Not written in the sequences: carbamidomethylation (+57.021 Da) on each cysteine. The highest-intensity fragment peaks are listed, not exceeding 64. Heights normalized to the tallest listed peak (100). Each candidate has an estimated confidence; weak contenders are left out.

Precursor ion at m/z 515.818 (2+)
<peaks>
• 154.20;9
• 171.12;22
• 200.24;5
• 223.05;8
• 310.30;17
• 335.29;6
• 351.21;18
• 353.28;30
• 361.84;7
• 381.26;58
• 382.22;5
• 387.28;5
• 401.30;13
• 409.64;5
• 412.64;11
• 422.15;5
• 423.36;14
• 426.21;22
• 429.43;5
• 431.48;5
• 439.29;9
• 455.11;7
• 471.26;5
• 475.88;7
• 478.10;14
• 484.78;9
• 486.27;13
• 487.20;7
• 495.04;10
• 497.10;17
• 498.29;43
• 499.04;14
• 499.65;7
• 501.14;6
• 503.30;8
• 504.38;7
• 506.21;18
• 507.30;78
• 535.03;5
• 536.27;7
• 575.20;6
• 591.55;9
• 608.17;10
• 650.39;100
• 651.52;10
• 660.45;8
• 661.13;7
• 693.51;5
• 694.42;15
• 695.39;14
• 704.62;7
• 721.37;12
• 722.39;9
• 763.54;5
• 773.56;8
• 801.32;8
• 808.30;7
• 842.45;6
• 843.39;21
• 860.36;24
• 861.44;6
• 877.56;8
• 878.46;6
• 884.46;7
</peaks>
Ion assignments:
650.39,y5
763.54,y6
860.36,y7
171.12,b2
381.26,b4
884.46,b8
842.45,y7-H2O
507.30,precursor-H2O^2
651.52,y5 M+1
861.44,y7 M+1
First choice: AVPLDFIKK (98%)
Mods: none
Chemical formula: C50H83N11O12
Theoretical neutral mass: 1029.6223 Da
Share of listed intensity explained: 36%
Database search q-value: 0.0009
Protein: Lactase (BN1708_001719, A0A0G4N426)
Residues: 345-353
Organism: Verticillium longisporum
Precursor neutral mass: 1029.621 Da
Order not fixed by the main ion series: A1-V2, D5-K8

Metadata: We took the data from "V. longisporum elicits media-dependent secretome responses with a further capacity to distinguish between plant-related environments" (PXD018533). Sample species: Verticillium longisporum. Sample details: strain: Vl43; material: culture supernatant (exoproteome); medium: simulated xylem medium; time: 4 days in test medium after 4 days pre-culture. The protease used was trypsin. Setup: LTQ Orbitrap Velos, CID. Expect fragment mass errors of up to 0.5 m/z.